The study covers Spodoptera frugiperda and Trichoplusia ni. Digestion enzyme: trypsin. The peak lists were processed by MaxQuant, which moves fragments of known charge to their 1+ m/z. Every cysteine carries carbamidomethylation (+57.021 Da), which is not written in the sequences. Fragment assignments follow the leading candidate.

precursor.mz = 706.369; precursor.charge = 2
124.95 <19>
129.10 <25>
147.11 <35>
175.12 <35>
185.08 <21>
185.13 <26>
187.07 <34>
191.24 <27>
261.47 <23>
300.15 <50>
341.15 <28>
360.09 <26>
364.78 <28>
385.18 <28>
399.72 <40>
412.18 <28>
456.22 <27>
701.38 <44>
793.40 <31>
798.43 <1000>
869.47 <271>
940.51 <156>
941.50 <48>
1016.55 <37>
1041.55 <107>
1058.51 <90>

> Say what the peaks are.
y1 175.12
y6 701.38
y7 798.43
y7^2 399.72
y8 869.47
y9 940.51
y10 1041.55
b2 185.13
b3 300.15
int. AD 187.07

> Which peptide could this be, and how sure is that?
{"LADATAAPPPNAFR": "99%"}

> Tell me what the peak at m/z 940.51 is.
The ion observed at m/z 940.51 is y9. It represents the last 9 residues (AAPPPNAFR), charge 1+.

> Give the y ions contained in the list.
y1, y6, y7, y8, y9 and y10.

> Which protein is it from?
Phosphatidylinositol 4-kinase beta (LOC118268102, A0A9R0EC43, Spodoptera frugiperda), residues 513 to 526; it is shared, with other genes numbering 1.